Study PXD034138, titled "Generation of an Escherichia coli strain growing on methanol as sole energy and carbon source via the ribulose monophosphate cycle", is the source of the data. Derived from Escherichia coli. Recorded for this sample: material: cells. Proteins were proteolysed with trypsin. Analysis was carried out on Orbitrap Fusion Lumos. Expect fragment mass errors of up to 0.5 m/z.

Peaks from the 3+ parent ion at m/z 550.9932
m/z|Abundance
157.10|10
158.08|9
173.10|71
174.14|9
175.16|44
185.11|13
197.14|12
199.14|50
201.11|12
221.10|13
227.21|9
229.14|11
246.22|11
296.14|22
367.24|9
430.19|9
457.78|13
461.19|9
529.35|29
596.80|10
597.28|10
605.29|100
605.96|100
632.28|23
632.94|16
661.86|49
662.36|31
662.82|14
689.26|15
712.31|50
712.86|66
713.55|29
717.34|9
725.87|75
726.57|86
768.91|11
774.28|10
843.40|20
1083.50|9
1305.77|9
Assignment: TVKLPLRGPVENTAR [0.99]
PTMs: none | Elemental formula: C72H127N23O21 | Monoisotopic mass: 1649.9577 Da | Mass error: +0.0 ppm | Intensity explained: 40% | Cleavages seen: 8 of 14 | Protein: GMP reductase (guaC, Q8X984) | Residues: 292-306 | Protein's organism: Escherichia coli | Neutral mass: 1649.958 Da
Identified fragments: {"605.29": "y11(2+)", "725.87": "y13(2+)", "173.10": "a2", "661.86": "y12(2+)", "175.16": "y1", "843.40": "y8", "689.26": "y6", "201.11": "b2", "229.14": "y2-NH3", "246.22": "y2", "596.80": "y11-NH3(2+) or y11-H2O(2+)", "157.10": "y1-H2O", "461.19": "y4", "1305.77": "y12-NH3"}